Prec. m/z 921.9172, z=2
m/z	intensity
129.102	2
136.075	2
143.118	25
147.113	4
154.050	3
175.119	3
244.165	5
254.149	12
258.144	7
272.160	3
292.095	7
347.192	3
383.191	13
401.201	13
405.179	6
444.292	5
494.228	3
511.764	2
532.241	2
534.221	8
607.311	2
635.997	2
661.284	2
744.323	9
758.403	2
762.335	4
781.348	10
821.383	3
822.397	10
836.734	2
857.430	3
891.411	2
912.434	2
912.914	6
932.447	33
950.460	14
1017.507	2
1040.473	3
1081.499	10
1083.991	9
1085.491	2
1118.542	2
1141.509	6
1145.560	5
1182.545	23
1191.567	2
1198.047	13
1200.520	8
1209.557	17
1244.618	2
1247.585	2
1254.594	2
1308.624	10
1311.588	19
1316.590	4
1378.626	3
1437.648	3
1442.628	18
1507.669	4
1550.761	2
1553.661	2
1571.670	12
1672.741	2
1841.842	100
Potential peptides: {"[Carbamidomethyl]-LTEMETMQSQLM[Oxidation]AEK": 0.70, "something unlisted": 0.30}
Assignments:
129.102,y1-H2O
143.118,a1
147.113,y1
244.165,a2
254.149,b2-H2O
258.144,y2-H2O
272.160,b2
347.192,y3
383.191,b3-H2O
401.201,b3
494.228,y4
532.241,b4
607.311,y5
661.284,b5
744.323,b6-H2O
758.403,y7-CH4SO
762.335,b6
822.397,y7
912.914,p-H2O^2
932.447,y8-H2O
950.460,y8
1017.507,y9-CH4SO
1081.499,y9
1118.542,y10-CH4SO
1182.545,y10
1247.585,y11-CH4SO
1311.588,y11
1378.626,y12-CH4SO
1442.628,y12
1507.669,y13-CH4SO
1553.661,y13-H2O
1571.670,y13

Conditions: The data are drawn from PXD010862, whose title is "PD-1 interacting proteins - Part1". Sampled organism(s): Mus musculus. Digestion of the proteins employed trypsin. Spectra were acquired on Orbitrap Fusion Lumos. The peak lists were processed by MaxQuant, which moves fragments of known charge to their 1+ m/z.